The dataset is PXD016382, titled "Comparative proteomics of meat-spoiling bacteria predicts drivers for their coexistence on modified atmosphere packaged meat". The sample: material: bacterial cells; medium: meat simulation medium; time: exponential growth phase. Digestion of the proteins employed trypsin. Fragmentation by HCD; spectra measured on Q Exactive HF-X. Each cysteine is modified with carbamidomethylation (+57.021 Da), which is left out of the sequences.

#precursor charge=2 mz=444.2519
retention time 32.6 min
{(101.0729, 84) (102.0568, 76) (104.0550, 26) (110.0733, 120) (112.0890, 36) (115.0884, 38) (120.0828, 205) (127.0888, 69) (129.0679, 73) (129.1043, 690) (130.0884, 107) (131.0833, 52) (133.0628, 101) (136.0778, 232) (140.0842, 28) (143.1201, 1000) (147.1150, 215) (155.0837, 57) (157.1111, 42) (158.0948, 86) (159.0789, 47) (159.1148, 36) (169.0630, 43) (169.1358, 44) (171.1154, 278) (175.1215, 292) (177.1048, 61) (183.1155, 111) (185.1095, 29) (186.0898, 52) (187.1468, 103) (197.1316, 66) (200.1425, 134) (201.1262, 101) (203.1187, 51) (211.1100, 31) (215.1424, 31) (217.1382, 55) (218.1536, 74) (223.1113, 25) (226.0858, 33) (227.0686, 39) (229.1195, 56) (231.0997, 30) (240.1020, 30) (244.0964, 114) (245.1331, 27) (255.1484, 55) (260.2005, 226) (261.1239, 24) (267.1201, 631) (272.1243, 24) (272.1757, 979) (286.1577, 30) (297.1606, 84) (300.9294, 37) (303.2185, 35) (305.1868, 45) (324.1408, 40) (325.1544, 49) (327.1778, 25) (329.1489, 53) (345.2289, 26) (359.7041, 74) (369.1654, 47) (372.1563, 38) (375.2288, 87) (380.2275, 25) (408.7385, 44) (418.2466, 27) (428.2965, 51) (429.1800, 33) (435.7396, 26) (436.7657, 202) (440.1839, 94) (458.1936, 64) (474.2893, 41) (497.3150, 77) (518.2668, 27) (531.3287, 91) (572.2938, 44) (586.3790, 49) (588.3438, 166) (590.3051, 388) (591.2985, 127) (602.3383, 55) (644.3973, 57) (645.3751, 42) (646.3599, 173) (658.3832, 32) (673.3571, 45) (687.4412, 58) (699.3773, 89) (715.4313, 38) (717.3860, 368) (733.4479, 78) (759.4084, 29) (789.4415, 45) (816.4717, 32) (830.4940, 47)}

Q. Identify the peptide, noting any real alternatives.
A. AVEGGVDIK (prob. 99%)

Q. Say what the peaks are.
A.
147.1150	y1
260.2005	y2
375.2288	y3
588.3438	y6
717.3860	y7
171.1154	b2
129.1043	y1-H2O
130.0884	y1-NH3
699.3773	y7-H2O
143.1201	a2
435.7396	precursor-NH3++
226.0858	int. EGG-H2O
244.0964	int. EGG
329.1489	int. GGVD
102.0568	Imm-E

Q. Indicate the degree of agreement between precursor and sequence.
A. The error is +14.9 ppm relative to the theoretical m/z of 444.2453.